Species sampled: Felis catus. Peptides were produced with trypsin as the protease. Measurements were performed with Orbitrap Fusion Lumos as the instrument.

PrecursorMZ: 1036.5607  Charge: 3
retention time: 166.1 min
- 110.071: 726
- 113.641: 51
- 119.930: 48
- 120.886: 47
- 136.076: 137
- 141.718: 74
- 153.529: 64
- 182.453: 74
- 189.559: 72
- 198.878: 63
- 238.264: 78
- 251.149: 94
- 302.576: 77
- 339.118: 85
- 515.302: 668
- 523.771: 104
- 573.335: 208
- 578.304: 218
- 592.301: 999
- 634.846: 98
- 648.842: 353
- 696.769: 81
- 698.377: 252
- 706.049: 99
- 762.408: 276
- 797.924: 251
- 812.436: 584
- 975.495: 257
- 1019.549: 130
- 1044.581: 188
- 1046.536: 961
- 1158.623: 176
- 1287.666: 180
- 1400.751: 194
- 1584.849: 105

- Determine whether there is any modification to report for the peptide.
  Yes, namely a TMT 6/10/11-plex tag on the N-terminus.

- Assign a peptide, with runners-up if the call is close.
  (tmt)-LGDPAEYAHLVQAIIENPFINGEVIR
Probability correct: 0.99
Other contenders: nothing close

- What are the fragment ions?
  592.301: b9(2+), 1046.536: b8, 110.071: immonium H, 515.302: b3, 812.436: b6, 648.842: b10(2+), 762.408: b12(2+), 975.495: b7, 698.377: b11(2+), 797.924: b13(2+), 573.335: y5, 1400.751: y12, 1044.581: y9, 1287.666: y11, 1158.623: y10, 136.076: immonium Y, 251.149: HL internal

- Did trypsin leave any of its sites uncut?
  It has none.

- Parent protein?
  Ketoreductase domain-containing protein (HSD17B10, A0ABI7W894), residues 227 to 252.